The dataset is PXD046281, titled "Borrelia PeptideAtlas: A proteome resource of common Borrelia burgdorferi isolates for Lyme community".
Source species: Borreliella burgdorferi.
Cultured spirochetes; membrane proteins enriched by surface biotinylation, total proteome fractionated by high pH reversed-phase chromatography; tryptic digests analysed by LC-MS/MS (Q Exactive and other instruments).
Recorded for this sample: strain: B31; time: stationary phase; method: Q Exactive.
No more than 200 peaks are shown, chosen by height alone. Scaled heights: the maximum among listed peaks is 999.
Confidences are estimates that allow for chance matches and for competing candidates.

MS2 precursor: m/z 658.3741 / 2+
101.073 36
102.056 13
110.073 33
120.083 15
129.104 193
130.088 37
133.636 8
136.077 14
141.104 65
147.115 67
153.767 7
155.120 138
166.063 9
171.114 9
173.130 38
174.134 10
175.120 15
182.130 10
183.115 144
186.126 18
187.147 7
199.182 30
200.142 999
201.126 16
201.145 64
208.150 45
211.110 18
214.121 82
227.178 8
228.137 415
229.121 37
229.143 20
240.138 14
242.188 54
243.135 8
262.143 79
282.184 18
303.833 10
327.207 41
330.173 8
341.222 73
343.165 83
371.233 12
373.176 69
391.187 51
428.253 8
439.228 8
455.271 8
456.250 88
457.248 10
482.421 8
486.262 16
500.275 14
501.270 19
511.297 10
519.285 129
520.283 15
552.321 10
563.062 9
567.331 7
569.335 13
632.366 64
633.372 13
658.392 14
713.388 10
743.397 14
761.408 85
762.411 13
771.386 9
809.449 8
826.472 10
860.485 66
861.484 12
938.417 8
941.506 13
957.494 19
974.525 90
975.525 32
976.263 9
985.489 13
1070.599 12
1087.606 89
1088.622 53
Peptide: NLINIPKDPYK as its M+1 isotope
Reliability: very low, 35%
Other candidates: NLIN(deam)IPKDPYK [very low, 30%]; N(deam)LINIPKDPYK [very low, 25%]
Assignments for the leading candidate: [(147.12, "y1"), (860.49, "y7"), (974.53, "y8"), (1087.61, "y9"), (228.14, "b2"), (341.22, "b3"), (455.27, "b4"), (129.10, "y1-H2O"), (130.09, "y1-NH3"), (632.37, "y5-H2O"), (957.49, "y8-NH3"), (1070.60, "y9-NH3"), (211.11, "b2-NH3"), (200.14, "a2"), (199.18, "int. LI-CO"), (227.18, "int. LI"), (136.08, "Imm-Y"), (201.15, "a2 iso1"), (229.14, "b2 iso1"), (633.37, "y5-H2O iso1"), (861.48, "y7 iso1"), (975.53, "y8 iso1"), (1088.62, "y9 iso1")]